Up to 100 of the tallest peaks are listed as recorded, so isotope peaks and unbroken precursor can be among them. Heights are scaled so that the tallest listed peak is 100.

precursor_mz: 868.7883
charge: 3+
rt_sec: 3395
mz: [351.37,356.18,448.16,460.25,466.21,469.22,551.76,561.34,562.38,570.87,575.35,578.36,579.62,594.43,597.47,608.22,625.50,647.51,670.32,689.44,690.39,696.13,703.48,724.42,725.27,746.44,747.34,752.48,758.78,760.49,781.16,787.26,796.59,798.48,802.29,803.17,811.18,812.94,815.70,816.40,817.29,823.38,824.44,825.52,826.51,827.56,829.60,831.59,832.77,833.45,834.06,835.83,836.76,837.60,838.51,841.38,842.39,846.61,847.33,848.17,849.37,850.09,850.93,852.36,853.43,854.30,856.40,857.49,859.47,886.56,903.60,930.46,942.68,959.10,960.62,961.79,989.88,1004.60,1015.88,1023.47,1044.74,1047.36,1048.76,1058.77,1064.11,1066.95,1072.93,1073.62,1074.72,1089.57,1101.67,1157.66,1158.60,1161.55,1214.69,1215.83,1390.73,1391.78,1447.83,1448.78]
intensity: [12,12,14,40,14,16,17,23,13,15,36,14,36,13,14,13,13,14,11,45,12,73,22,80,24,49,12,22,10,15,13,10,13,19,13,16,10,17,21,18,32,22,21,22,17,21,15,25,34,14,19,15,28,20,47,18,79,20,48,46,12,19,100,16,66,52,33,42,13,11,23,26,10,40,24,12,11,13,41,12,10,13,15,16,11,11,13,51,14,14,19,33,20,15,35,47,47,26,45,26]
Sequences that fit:
- RYAGLK(cam)PEELPTC(cam)ESLKDTIAR | 50%
- (cam)-RYAGLKPEELPTC(cam)ESLKDTIAR | 20%
- RYAGLKPEELPTC(cam)E(cam)SLKDTIAR | 5%
Peak annotations, taking the likeliest candidate:
| m/z | ion |
|---|---|
| 460.25 | y4 |
| 575.35 | y5 |
| 703.48 | y6 |
| 903.60 | y8 |
| 1390.73 | y12 |
| 696.13 | y12(2+) |
| 752.48 | y13(2+) |
| 817.29 | y14(2+) |
| 930.46 | y16(2+) |
| 561.34 | b5 |
| 746.44 | b6 |
| 1101.67 | b9 |
| 1214.69 | b10 |
| 1015.88 | b17(2+) |
| 1215.83 | b21(2+) |
| 798.48 | y7-H2O |
| 825.52 | b7-H2O |
| 942.68 | b16-H2O(2+) |
| 647.51 | y11(2+) or b11-H2O(2+) |
| 787.26 | b13(2+) or b20(3+) |
| 886.56 | y8-NH3 or b15-NH3(2+) |
| 747.34 | b6 iso1 |
| 1391.78 | y12 iso1 |

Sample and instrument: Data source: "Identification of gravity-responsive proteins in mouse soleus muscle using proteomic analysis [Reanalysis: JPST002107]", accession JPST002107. The specimen is from Mus musculus. Peptides were generated by digestion with trypsin. Fragmentation by CID; spectra measured on LTQ Orbitrap Elite. Fragment m/z values are accurate only to about 0.5.